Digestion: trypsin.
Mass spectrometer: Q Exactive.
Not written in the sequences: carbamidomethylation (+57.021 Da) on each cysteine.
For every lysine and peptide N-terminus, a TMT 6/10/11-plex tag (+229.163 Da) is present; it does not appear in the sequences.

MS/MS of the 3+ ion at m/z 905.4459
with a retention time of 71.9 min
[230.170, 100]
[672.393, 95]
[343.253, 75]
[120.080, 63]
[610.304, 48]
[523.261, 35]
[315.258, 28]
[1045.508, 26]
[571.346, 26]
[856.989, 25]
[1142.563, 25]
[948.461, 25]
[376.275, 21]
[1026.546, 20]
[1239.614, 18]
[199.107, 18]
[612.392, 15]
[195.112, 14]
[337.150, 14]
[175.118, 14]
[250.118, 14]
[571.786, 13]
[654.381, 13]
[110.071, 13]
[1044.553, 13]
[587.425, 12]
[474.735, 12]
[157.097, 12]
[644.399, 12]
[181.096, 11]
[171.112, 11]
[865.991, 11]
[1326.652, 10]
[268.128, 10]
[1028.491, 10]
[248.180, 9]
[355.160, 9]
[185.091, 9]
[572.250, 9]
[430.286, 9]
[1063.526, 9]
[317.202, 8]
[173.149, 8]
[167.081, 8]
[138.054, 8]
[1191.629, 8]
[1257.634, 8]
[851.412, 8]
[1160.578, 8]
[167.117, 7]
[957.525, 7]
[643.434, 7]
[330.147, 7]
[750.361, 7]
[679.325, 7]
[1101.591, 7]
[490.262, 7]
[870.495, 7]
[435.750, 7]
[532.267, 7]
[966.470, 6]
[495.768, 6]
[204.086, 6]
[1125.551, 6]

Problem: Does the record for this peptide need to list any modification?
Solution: Yes, this peptide carries phosphorylation on S18.

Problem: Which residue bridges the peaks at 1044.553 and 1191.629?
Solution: Delta = 147.076; match: phenylalanine (F) (residue mass 147.068).

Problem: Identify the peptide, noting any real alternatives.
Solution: IPMTPTSSFVSPPPPTAS[+79.9663]PHSNR
Reliability: secure

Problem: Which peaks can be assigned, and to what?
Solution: 110.071 (immonium H) | 120.080 (immonium F) | 157.097 (int(SP-CO)) | 167.081 (int(SP-H2O)) | 167.117 (int(PP-CO)) | 171.112 (int(TP-CO)) | 175.118 (y1) | 181.096 (int(TP-H2O)) | 185.091 (int(SP)) | 195.112 (int(PP)) | 199.107 (int(TP)) | 230.170 (intact tag) | 315.258 (a1) | 330.147 (int(PMT)) | 343.253 (b1) | 474.735 (y9-H3PO4²⁺) | 490.262 (int(PPPPT)) | 523.261 (y10-H3PO4²⁺) | 571.346 (b3) | 571.786 (y11-H3PO4²⁺) | 572.250 (y10²⁺) | 610.304 (y5) | 644.399 (a4) | 654.381 (b4-H2O) | 672.393 (b4) | 679.325 (y6-H3PO4) | 750.361 (y7-H3PO4) | 851.412 (y8-H3PO4) | 870.495 (b6) | 948.461 (y9-H3PO4) | 957.525 (b7) | 1026.546 (b8-H2O) | 1044.553 (b8) | 1045.508 (y10-H3PO4) | 1142.563 (y11-H3PO4) | 1191.629 (b9) | 1239.614 (y12-H3PO4) | 1326.652 (y13-H3PO4)

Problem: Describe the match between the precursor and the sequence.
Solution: The theoretical value, m/z 905.4452, yields a relative error of +0.8 ppm.

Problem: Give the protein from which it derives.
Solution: Interferon regulatory factor 2-binding protein 2 (IRF2BP2, Q7Z5L9), residues 389 to 411.

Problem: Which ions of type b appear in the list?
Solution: b1, b3, b4, b6, b7, b8 and b9.

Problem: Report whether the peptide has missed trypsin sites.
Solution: No site was missed.